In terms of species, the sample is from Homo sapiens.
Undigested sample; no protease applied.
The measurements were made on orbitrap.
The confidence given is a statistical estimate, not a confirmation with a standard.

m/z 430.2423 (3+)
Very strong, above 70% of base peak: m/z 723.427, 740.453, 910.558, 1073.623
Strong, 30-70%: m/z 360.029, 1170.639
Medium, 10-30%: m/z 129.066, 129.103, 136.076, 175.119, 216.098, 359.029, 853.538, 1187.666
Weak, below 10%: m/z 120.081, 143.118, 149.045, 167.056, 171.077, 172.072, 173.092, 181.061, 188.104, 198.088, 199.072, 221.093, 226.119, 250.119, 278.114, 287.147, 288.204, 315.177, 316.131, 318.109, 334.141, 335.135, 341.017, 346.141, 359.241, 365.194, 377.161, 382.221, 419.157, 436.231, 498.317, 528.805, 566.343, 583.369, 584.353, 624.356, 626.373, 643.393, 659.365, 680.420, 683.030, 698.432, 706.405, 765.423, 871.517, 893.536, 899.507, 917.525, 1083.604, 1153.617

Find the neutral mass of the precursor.
Using (m/z − 1.00728) × 3, the mass is 1287.705 Da.

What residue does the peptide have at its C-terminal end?
The residue is arginine (R).

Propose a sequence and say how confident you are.
TNYGIPQRALR, 0.99

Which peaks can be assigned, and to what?
175.12 [y1 +R], 288.20 [y2 +L], 359.24 [y3 +A], 740.45 [y6 +PQR], 853.54 [y7 +I], 910.56 [y8 +G], 1073.62 [y9 +Y], 1187.67 [y10 +N], 216.10 [b2 +TN], 498.32 [y4-NH3], 626.37 [y5-NH3], 723.43 [y6-NH3], 893.54 [y8-NH3], 528.81 [y9-NH3++], 1170.64 [y10-NH3], 198.09 [b2-H2O], 199.07 [b2-NH3], 419.16 [b4-NH3], 188.10 [a2], 221.09 [internal-YG], 226.12 [internal-PQ], 250.12 [internal-NY-CO], 278.11 [internal-NY], 335.14 [internal-NYG], 382.22 [internal-PQR], 566.34 [internal-PQRAL], 136.08 [imm(Y)]